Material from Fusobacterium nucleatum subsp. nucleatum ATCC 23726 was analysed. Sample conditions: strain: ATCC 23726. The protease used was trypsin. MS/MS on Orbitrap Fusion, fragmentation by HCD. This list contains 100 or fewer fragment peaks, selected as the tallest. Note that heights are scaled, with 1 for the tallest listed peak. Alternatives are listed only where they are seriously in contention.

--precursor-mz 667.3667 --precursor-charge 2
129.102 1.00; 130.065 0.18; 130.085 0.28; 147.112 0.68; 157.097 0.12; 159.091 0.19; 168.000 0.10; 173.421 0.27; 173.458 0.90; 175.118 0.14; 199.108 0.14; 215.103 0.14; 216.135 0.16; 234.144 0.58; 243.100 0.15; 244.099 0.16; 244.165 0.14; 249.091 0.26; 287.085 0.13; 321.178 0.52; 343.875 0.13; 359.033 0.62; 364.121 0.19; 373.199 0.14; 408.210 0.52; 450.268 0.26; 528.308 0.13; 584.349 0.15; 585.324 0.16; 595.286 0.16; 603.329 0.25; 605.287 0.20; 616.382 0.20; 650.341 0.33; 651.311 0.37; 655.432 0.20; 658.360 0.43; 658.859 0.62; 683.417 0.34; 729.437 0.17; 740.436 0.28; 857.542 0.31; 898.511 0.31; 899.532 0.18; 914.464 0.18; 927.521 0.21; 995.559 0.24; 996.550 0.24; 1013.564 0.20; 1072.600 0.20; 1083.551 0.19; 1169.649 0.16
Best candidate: KRGELVGWSSSK
How sure: 0.99
Mods: none; Calculated mass: 1332.7150 Da; Precursor mass error: +2.9 ppm; Backbone bonds with an ion: 8 of 11; Observed mass: 1332.719 Da; Order not shown by the fragments: R2-L5
Explained peaks: y1-H2O at 129.102, y1-NH3 at 130.085, y1 at 147.112, internal VG at 157.097, imm W at 159.091, y2-H2O at 216.135, y2 at 234.144, y3 at 321.178, y4 at 408.210, b5 at 584.349, y11^2 at 603.329, y6 at 651.311, precursor-H2O^2 at 658.360, precursor-NH3^2 at 658.859, b6 at 683.417, b7 at 740.436, b9-H2O at 995.559, b9 at 1013.564, b10-NH3 at 1083.551